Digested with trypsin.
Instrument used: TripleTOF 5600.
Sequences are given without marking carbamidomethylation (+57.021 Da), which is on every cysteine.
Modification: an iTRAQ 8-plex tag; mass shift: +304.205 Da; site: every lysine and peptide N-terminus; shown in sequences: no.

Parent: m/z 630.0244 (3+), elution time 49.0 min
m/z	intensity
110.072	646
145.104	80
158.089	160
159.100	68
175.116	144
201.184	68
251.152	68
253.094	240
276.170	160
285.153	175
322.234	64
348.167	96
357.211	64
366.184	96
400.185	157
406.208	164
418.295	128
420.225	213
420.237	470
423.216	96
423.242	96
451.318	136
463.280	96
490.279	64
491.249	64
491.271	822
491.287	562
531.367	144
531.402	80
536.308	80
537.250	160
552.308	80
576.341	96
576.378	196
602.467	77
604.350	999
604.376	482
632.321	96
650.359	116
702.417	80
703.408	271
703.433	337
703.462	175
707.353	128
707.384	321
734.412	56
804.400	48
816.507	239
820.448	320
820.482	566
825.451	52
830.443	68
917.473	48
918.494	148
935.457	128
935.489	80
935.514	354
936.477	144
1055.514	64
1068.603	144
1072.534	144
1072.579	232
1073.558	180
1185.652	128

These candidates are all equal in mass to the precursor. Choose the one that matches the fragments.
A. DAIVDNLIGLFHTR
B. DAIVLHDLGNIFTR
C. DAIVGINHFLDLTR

B fits best. Ion types: b and y; matched: 7 for A, 15 for B and 7 for C.

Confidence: 99%
What each peak is:
175.116  y1
276.170  y2
423.242  y3
650.359  y5
707.384  y6
820.482  y7
935.489  y8
1072.534  y9
1185.652  y10
490.279  y13³⁺
420.237  b1
491.271  b2
604.350  b3
703.433  b4
816.507  b5
1068.603  b7
406.208  y3-NH3
917.473  y8-H2O
1055.514  y9-NH3
463.280  a2
253.094  int(HD)
285.153  int(LGN)
110.072  imm. H